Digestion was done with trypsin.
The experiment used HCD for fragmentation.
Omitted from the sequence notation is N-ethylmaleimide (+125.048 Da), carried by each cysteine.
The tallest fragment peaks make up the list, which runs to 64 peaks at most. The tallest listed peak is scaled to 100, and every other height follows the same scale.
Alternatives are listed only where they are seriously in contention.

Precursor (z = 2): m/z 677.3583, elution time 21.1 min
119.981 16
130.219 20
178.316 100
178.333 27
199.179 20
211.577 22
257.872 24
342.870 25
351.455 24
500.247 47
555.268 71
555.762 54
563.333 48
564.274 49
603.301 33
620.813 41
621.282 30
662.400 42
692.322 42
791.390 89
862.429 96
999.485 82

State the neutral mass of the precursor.
The calculation (m/z − 1.00728) × 2 returns 1352.702 Da.

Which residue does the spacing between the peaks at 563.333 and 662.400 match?
A difference of 99.067 is observed; it matches valine (V), residue mass 99.068.

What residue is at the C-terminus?
Lysine, symbol K.

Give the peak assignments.
621.282 is y6 | 692.322 is y7 | 791.390 is y8 | 862.429 is y9 | 999.485 is y10 | 500.247 is y10 2+ | 564.274 is y11 2+ | 620.813 is y12 2+ | 563.333 is b5 | 662.400 is b6 | 555.268 is y11-H2O 2+ | 555.762 is y11-NH3 2+ | 199.179 is a2

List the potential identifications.
LLQHAVASANSDK, very high

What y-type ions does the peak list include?
y6, y7, y8, y9, y10, y11 and y12.

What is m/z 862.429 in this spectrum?
The peak at m/z 862.429 is the ion y9, which here means the last 9 residues (AVASANSDK), charge 1+.

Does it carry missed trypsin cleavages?
Count: 0.